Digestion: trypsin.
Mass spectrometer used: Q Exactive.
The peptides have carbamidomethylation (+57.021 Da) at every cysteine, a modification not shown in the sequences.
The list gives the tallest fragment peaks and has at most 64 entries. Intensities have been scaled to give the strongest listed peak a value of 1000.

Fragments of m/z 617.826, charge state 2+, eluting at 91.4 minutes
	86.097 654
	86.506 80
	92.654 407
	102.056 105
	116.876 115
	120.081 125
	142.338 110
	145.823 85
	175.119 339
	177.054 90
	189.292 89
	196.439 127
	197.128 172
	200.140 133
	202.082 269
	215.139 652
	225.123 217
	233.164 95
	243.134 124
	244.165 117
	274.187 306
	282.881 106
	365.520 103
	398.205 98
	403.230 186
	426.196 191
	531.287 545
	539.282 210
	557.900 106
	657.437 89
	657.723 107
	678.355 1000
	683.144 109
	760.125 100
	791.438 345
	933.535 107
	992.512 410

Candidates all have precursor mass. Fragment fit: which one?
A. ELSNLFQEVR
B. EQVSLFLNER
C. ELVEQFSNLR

Answer: A, ELSNLFQEVR. Matched b and y fragment ions: 8 for A, 4 for B and 3 for C.

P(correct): 99%
Fragment matches: imm(L/I) (86.10), a1 (102.06), imm(F) (120.08), y1 (175.12), int. SN (202.08), a2 (215.14), b2-H2O (225.12), b2 (243.13), y2 (274.19), y3 (403.23), b4-H2O (426.20), y4 (531.29), b5-H2O (539.28), y5 (678.36), y6 (791.44), y8 (992.51)